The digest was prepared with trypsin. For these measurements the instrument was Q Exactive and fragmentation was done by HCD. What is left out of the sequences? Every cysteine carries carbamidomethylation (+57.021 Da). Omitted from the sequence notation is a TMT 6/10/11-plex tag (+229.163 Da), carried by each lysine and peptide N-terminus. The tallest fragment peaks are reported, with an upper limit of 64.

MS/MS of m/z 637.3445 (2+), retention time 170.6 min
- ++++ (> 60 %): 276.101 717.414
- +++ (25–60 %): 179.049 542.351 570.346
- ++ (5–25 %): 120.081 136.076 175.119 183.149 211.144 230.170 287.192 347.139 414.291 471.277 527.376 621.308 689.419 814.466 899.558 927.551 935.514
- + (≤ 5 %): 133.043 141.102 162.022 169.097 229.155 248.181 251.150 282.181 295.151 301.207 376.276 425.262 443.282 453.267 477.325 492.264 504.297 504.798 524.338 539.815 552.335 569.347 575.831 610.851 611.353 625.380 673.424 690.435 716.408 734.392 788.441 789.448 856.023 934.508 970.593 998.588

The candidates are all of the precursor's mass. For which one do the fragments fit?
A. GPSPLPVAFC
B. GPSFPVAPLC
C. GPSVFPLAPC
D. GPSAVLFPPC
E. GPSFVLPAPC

Answer: C
b and y ions matched: 3 for A, 4 for B, 10 for C, 5 for D and 8 for E.

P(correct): 0.99
Explained peaks: {"179.049": "y1", "276.101": "y2", "347.139": "y3", "287.192": "b1", "471.277": "b3", "570.346": "b4", "717.414": "b5", "814.466": "b6", "927.551": "b7", "998.588": "b8", "453.267": "b3-H2O", "552.335": "b4-H2O", "443.282": "a3", "542.351": "a4", "689.419": "a5", "899.558": "a7", "970.593": "a8", "141.102": "int(AP-CO)", "169.097": "int(AP)", "183.149": "int(PL-CO)", "211.144": "int(PL)", "282.181": "int(PLA)", "120.081": "immonium F", "133.043": "immonium C(cam)", "230.170": "intact tag"}